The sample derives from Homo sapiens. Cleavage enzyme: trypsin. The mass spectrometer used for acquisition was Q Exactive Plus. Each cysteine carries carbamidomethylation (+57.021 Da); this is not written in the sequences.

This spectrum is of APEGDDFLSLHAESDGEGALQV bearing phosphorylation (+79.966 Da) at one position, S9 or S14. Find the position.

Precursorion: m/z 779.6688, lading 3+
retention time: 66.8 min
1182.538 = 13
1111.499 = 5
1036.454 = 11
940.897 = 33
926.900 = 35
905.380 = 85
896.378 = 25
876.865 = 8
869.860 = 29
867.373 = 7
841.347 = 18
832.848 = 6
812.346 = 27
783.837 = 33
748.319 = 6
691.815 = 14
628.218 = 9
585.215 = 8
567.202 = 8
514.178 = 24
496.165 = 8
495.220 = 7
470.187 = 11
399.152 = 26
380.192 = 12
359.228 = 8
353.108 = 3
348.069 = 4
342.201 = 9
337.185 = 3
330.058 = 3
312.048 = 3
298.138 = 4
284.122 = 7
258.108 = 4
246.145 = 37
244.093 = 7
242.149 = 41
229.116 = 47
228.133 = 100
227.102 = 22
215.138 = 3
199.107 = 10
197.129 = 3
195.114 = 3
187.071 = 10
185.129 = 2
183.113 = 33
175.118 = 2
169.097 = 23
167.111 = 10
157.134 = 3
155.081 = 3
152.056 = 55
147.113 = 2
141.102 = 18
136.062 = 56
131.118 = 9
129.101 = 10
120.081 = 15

Site: S14. Peptide: APEGDDFLSLHAES(+79.97)DGEGALQV. Evidence: b13^2 at 691.815 and b11 at 1182.538. Fits S14. Does not fit S9.

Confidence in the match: 95%
Annotated peaks:
immonium F 120.081
a2 141.102
b2 169.097
y2-18 228.133
y2-17 229.116
int GAL 242.149
int GEG 244.093
y2 246.145
int EGA 258.108
int PEG 284.122
b3 298.138
y3-17 342.201
y3 359.228
int PEGD 399.152
b5 470.187
int PEGDD 514.178
b6-18 567.202
b6 585.215
b13^2 691.815
b15-98^2 783.837
b16-98^2 812.346
b17-98^2 876.865
b18-98^2 905.380
b19-98^2 940.897
b11 1182.538